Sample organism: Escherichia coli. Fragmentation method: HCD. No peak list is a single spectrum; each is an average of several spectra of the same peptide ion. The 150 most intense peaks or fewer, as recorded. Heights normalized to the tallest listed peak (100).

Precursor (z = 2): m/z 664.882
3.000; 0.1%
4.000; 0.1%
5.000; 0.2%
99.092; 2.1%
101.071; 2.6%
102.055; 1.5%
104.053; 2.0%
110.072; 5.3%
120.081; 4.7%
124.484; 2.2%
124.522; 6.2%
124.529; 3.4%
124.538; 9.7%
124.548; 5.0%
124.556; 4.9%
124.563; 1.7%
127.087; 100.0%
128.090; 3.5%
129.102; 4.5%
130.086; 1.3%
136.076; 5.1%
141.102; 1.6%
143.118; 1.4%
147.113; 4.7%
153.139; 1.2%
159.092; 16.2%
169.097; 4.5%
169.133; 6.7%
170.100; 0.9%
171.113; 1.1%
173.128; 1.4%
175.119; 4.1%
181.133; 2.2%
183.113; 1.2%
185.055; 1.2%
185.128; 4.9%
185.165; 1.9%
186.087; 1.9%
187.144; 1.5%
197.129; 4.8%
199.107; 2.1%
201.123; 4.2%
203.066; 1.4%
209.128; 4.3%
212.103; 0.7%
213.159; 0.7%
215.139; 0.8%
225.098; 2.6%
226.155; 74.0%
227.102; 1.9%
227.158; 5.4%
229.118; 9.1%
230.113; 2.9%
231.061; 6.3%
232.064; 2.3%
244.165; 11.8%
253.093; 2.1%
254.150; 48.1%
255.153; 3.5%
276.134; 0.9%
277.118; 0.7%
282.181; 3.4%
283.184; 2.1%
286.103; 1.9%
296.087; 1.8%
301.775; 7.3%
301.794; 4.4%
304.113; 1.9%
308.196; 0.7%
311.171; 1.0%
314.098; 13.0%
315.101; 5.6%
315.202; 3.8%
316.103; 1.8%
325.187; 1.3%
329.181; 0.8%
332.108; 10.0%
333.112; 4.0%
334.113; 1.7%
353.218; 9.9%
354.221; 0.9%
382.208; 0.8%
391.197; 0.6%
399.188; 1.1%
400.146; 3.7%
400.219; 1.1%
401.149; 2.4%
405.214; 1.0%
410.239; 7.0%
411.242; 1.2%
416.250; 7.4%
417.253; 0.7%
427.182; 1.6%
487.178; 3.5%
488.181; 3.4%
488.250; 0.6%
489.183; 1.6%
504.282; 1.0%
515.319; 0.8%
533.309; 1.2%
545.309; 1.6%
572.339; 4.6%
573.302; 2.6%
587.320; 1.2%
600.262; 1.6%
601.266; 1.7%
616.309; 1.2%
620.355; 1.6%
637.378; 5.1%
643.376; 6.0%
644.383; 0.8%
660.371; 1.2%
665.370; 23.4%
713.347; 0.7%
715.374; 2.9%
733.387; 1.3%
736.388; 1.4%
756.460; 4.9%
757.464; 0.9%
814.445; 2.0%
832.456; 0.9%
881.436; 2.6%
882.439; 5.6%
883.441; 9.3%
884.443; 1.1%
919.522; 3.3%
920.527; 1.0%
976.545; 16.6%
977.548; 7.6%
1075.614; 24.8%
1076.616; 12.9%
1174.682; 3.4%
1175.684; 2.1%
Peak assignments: 147.113 y1, 244.165 y2, 315.202 y3, 416.250 y4, 515.319 y5, 572.339 y6, 643.376 y7, 756.460 y8, 919.522 y9, 976.545 y10, 1075.614 y11, 1174.682 y12, 254.150 b2, 353.218 b3, 410.239 b4, 573.302 b5, 814.445 b8, 129.102 y1-18, 130.086 y1-17, 127.087 a1, 226.155 a2, 545.309 a5, 141.102 int AP-28, 169.097 int AP, 173.128 int VT-28, 183.113 int VT-18, 185.128 int IA, 201.123 int VT, 329.181 int AGVT, 405.214 int GYIA, 136.076 immonium Y, 128.090 a1 13C, 170.100 int AP 13C, 227.158 a2 13C, 255.153 b2 13C, 354.221 b3 13C, 411.242 b4 13C, 417.253 y4 13C, 644.383 y7 13C, 757.464 y8 13C, 920.527 y9 13C, 977.548 y10 13C, 1076.616 y11 13C, 1175.684 y12 13C
Peptide call: [+57.0215]-PVVGYIAGVTAPK
Confidence in the match: high, 99%
Modifications: carbamidomethylation on the N-terminus
Intensity explained: 59%
Bond coverage: 12 of 12
From protein: Succinate--CoA ligase [ADP-forming] subunit alpha (sucD, P0AGE9)
Location: 229-241
Stretches of unproven order: none